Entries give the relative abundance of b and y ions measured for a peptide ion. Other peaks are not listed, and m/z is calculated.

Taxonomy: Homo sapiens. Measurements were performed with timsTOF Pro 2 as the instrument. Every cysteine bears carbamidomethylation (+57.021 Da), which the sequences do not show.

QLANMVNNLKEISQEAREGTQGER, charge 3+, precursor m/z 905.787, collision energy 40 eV
242.1499 470 b2
313.1870 455 b3
427.2299 164 b4
558.2704 999 b5
647.3107 619 y6
657.3389 388 b6
730.8580 686 y13²⁺
771.3818 432 b7
776.3533 261 y7
795.3793 380 y14²⁺
859.4268 194 y15²⁺
972.9903 462 y17²⁺
1030.0118 597 y18²⁺
1079.5460 403 y19²⁺
1145.0663 239 y20²⁺
1202.0876 239 y21²⁺
1237.6062 462 y22²⁺
1271.1217 581 b23²⁺

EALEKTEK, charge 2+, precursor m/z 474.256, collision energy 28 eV
377.2031 604 y3
505.2980 379 y4
634.3406 999 y5
672.3563 162 b6
747.4247 486 y6
801.3989 194 b7
818.4618 205 y7

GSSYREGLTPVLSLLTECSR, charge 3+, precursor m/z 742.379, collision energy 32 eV
369.1643 121 b7²⁺
383.1816 244 y6²⁺
425.7063 198 b8²⁺
439.7237 462 y7²⁺
476.2302 119 b9²⁺
551.2573 145 b5
574.2908 112 b11²⁺
674.3488 171 b13²⁺
680.2998 160 b6
688.3661 34 y12²⁺
737.3213 214 b7
765.3560 216 y6
787.4329 35 b15²⁺
850.4053 404 b8
878.4400 999 y7
1177.6245 93 y10
1347.6903 39 b13

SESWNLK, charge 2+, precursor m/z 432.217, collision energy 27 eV
260.1969 999 y2
374.2398 999 y3
560.3191 761 y4
647.3511 934 y5
776.3937 237 y6

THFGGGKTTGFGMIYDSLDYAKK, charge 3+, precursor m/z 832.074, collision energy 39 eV
239.1139 981 b2
343.1745 530 b7²⁺
386.1823 313 b3
470.2427 417 y8²⁺
500.2252 469 b5
509.3082 912 y4
546.2671 521 b11²⁺
551.7744 295 y9²⁺
557.2466 200 b6
574.7778 226 b12²⁺
608.3164 782 y10²⁺
624.3351 400 y5
640.2980 999 b13²⁺
685.3416 530 b7
696.8401 886 b14²⁺
737.4192 408 y6
786.3893 756 b8
824.4512 851 y7
835.8852 791 b16²⁺
887.4370 330 b9
905.4400 521 y16²⁺
935.9432 487 b18²⁺
939.4782 487 y8
944.4584 521 b10
993.4567 773 b19²⁺
1026.5089 443 y19²⁺
1055.0197 591 y20²⁺
1074.9884 539 b20²⁺
1102.5415 443 y9
1110.5070 634 b21²⁺
1128.5540 678 y21²⁺
1215.6256 156 y10
1279.5889 278 b13
1403.6875 382 y12
1550.7560 174 y13

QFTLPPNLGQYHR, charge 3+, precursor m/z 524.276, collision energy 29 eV
312.1779 396 y2
490.2660 182 b4
541.2805 685 y9²⁺
587.3188 478 b5
603.2997 339 y4
660.3212 999 y5
773.4053 170 y6
887.4482 591 y7
984.5010 534 y8

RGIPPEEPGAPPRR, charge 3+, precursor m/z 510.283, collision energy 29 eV
327.2139 666 b3
375.7221 658 y7²⁺
390.2060 341 b7²⁺
428.2728 230 y3
467.2431 760 b9²⁺
525.3256 461 y4
596.3627 282 y5
601.8174 965 y11²⁺
650.3621 999 b6
653.3842 606 y6
750.4370 350 y7
779.4046 546 b7
879.4796 307 y8
933.4789 427 b9

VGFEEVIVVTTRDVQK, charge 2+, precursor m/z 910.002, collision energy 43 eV
562.2507 446 b5
661.3192 999 b6
746.4155 742 y6
774.4033 985 b7
847.4632 310 y7
873.4716 742 b8
1045.6000 364 y9
1158.6841 149 y10
1257.7526 526 y11
1544.8319 310 b14

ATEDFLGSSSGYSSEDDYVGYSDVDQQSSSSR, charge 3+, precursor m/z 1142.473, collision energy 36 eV
349.1830 493 y3
436.2150 240 y4
523.2471 392 y5
564.2300 544 b5
598.2629 613 y11²⁺
651.3057 677 y6
677.3141 999 b6
679.7946 474 y12²⁺
708.3053 563 y13²⁺
734.3356 348 b7
757.8395 297 y14²⁺
779.3642 379 y7
821.3676 835 b8
839.3712 525 y15²⁺
894.3912 285 y8
908.3996 594 b9
993.4596 373 y9
995.4316 424 b10
1018.9194 727 y18²⁺
1052.4531 341 b11
1062.4354 702 y19²⁺
1105.9514 335 y20²⁺
1108.4866 645 y10
1187.4832 379 y21²⁺
1195.5186 291 y11
1215.5165 183 b12
1215.9939 285 y22²⁺
1259.5099 468 y23²⁺
1302.5485 354 b13
1303.0259 158 y24²⁺
1358.5819 417 y12
1375.0526 360 y26²⁺
1389.5804 398 b14
1415.6034 360 y13
1431.5946 348 y27²⁺
1633.6500 285 b16

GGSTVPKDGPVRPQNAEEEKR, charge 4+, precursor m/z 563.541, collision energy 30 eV
303.2139 217 y2
402.1983 405 b5
432.2565 594 y3
561.2991 622 y4
678.3549 528 y11²⁺
688.8677 914 b14²⁺
690.3417 443 y5
726.8813 236 y12²⁺
745.8892 990 b15²⁺
755.3920 698 y13²⁺
799.3945 396 b9
812.9055 895 y14²⁺
875.4218 443 y7
876.9530 999 y15²⁺
925.4794 754 y16²⁺